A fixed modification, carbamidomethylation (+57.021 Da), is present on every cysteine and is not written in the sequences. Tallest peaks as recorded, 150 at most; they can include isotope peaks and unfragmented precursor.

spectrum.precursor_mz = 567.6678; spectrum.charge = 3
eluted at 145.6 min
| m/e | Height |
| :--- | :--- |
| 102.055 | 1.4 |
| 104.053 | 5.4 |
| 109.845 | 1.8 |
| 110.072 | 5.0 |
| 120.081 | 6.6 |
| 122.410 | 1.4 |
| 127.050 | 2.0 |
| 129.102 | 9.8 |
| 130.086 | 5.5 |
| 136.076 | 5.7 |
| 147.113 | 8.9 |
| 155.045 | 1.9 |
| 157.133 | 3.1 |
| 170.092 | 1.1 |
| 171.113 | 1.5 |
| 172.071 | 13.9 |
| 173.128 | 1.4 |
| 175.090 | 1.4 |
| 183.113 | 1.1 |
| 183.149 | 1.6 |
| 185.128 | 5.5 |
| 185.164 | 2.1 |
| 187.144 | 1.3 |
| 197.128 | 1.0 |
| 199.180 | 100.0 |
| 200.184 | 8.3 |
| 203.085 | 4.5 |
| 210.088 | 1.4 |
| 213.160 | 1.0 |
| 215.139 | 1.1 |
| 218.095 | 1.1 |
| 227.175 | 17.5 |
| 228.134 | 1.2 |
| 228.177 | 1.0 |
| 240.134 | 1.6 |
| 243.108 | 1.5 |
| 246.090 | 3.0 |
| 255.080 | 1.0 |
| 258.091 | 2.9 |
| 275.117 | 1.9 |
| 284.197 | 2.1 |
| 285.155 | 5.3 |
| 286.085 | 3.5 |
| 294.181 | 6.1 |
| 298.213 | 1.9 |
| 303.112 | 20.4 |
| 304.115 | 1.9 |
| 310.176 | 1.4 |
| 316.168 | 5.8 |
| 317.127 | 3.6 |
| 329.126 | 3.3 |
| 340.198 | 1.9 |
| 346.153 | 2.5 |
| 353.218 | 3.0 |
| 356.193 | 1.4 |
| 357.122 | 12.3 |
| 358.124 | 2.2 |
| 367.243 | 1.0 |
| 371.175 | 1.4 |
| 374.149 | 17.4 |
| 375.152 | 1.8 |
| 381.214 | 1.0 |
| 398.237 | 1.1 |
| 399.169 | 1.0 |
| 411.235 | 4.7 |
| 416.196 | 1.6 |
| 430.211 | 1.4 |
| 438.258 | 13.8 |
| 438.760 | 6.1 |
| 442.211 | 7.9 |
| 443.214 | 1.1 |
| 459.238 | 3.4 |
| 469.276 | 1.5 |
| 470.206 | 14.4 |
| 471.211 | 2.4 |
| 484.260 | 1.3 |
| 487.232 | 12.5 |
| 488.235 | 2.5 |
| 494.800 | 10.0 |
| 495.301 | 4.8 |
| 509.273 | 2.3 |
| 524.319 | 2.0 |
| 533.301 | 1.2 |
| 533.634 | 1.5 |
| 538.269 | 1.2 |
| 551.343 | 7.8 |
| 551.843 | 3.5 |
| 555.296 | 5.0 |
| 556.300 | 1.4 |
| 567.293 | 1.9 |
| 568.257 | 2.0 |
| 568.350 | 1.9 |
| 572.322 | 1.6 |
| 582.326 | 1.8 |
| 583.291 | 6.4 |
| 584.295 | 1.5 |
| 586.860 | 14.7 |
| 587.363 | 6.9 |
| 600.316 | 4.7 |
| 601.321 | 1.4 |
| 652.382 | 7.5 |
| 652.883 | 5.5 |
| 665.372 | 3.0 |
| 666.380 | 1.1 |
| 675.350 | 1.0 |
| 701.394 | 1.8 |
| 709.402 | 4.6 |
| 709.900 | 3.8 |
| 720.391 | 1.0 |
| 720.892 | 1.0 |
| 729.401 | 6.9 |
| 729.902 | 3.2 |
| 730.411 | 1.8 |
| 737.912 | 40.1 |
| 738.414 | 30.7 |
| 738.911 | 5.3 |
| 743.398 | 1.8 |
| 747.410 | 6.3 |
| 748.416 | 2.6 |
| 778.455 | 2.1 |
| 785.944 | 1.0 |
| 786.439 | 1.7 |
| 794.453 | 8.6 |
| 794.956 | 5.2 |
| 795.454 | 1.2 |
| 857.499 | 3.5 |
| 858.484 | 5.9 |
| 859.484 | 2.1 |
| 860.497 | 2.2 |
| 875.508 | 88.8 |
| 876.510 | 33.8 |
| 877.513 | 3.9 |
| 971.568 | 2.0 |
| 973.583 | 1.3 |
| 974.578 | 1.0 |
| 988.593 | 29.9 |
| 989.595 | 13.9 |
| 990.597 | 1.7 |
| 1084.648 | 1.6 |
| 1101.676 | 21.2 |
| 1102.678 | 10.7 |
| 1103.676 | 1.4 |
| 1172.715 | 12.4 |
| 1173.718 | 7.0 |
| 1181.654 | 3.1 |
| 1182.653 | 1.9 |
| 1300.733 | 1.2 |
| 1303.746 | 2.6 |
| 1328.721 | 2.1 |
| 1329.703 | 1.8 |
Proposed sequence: LIGNMALLPIRSQFK
Estimated confidence: almost certain
Mods: none; Chemical formula: C78H133N21O19S; Precursor error: +0.5 ppm; Explained intensity: 80%; Bonds covered: 13 of 14; From protein: Actin-related protein 2/3 complex subunit 3 (ARPC3, O15145); Position in protein: 15-29; Protein's organism: Homo sapiens; Neutral mass: 1699.982 Da
Assigned peaks:
m/z 104.053: immonium M
m/z 120.081: immonium F
m/z 129.102: y(1)-H2O
m/z 130.086: y(1)-NH3
m/z 147.113: y(1)
m/z 157.133: int. AL-CO
m/z 171.113: int. IG
m/z 172.071: int. GN
m/z 175.090: int. MA-CO
m/z 185.128: int. AL
m/z 199.180: a(2)
m/z 200.184: a(2)+i
m/z 203.085: int. MA
m/z 218.095: int. NM-CO
m/z 227.175: b(2)
m/z 228.177: b(2)+i
m/z 246.090: int. NM
m/z 284.197: b(3)
m/z 285.155: int. IGN
m/z 294.181: y(2)
m/z 298.213: int. ALL
m/z 303.112: int. GNM
m/z 304.115: int. GNM+i
m/z 316.168: int. MAL
m/z 317.127: int. NMA
m/z 367.243: int. PIR
m/z 374.149: int. GNMA
m/z 375.152: int. GNMA+i
m/z 381.214: b(4)-NH3
m/z 398.237: b(4)
m/z 416.196: int. IGNM
m/z 430.211: int. NMAL
m/z 438.258: y(7)^2
m/z 438.760: y(7)^2+i
m/z 494.800: y(8)^2
m/z 495.301: y(8)^2+i
m/z 509.273: y(4)
m/z 551.343: y(9)^2
m/z 551.843: y(9)^2+i
m/z 572.322: a(6)
m/z 583.291: b(6)-NH3
m/z 584.295: b(6)-NH3+i
m/z 586.860: y(10)^2
m/z 587.363: y(10)^2+i
m/z 600.316: b(6)
m/z 601.321: b(6)+i
m/z 652.382: y(11)^2
m/z 652.883: y(11)^2+i
m/z 665.372: y(5)
m/z 666.380: y(5)+i
m/z 709.402: y(12)^2
m/z 709.900: y(12)^2+i
m/z 729.401: y(13)-NH3^2
m/z 729.902: y(13)-NH3^2+i
m/z 737.912: y(13)^2
m/z 738.414: y(13)^2+i
m/z 738.911: y(13)^2+2i
m/z 778.455: y(6)
m/z 785.944: y(14)-NH3^2
m/z 786.439: y(14)-NH3^2+i
m/z 794.453: y(14)^2
m/z 794.956: y(14)^2+i
m/z 795.454: y(14)^2+2i
m/z 857.499: y(7)-H2O
m/z 858.484: y(7)-NH3
m/z 859.484: y(7)-NH3+i
m/z 875.508: y(7)
m/z 876.510: y(7)+i
m/z 877.513: y(7)+2i
m/z 971.568: y(8)-NH3
m/z 988.593: y(8)
m/z 989.595: y(8)+i
m/z 990.597: y(8)+2i
m/z 1084.648: y(9)-NH3
m/z 1101.676: y(9)
m/z 1102.678: y(9)+i
m/z 1103.676: y(9)+2i
m/z 1172.715: y(10)
m/z 1173.718: y(10)+i
m/z 1303.746: y(11)

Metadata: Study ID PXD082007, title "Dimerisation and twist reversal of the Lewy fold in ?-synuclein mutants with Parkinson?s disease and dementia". The analysed material came from Homo sapiens. Sample details: material: brain; extract: sarkosyl-insoluble fraction; clinical group: Parkinson's disease; method: label-free LC-MS/MS, Q Exactive Plus. Digestion: trypsin. The technique used to fragment the peptides was HCD.